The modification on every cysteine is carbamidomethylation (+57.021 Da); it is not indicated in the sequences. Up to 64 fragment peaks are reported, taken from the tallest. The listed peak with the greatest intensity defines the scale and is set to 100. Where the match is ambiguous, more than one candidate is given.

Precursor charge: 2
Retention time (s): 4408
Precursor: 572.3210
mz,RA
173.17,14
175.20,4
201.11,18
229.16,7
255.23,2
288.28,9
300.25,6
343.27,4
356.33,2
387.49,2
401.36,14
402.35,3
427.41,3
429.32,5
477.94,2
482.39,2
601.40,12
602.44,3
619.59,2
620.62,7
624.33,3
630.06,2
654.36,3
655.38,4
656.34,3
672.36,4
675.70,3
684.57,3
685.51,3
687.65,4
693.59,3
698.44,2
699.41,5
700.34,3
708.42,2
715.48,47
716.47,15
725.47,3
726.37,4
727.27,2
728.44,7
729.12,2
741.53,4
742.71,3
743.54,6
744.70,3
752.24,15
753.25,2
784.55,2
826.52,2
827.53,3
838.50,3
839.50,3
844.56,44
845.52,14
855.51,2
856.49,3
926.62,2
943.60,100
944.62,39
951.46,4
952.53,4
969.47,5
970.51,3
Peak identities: [(173.17, "a2+"), (175.20, "y1+"), (201.11, "b2+"), (288.28, "y2+"), (300.25, "b3+"), (401.36, "y3+"), (402.35, "y3+ isotope"), (429.32, "b4+"), (601.40, "y5+"), (602.44, "y5+ isotope"), (654.36, "b6-H2O+"), (655.38, "b6-NH3+"), (672.36, "b6+"), (698.44, "y6-NH3+"), (715.48, "y6+"), (716.47, "y6+ isotope"), (725.47, "b7-H2O+"), (726.37, "b7-NH3+"), (743.54, "b7+"), (744.70, "b7+ isotope"), (826.52, "y7-H2O+"), (827.53, "y7-NH3+"), (838.50, "b8-H2O+"), (839.50, "b8-NH3+"), (844.56, "y7+"), (845.52, "y7+ isotope"), (856.49, "b8+"), (926.62, "y8-NH3+"), (943.60, "y8+"), (944.62, "y8+ isotope")]
Suggested sequence: TVVENEALIR (0.99)
Precursor mass error: -1.8 ppm
Explained intensity: 76%
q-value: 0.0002
From protein: Lon protease 2 (lon2, Q6MGP8)
Position in protein: 128-137
Organism: Bdellovibrio bacteriovorus
Precursor neutral mass: 1142.627 Da

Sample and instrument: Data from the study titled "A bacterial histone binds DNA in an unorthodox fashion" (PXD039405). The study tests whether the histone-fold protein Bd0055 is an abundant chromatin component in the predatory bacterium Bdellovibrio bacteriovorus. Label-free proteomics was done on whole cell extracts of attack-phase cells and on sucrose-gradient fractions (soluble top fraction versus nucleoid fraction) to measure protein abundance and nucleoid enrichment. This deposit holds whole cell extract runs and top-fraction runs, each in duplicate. Sample conditions: organism: Bdellovibrio bacteriovorus; material: cells; extract: sucrose gradient top fraction (soluble cytosolic proteins); method: LTQ Orbitrap Velos, CID, 120 min stepped gradient. Cleavage enzyme: trypsin. The fragments were produced by CID. Fragment m/z values are accurate only to about 0.5.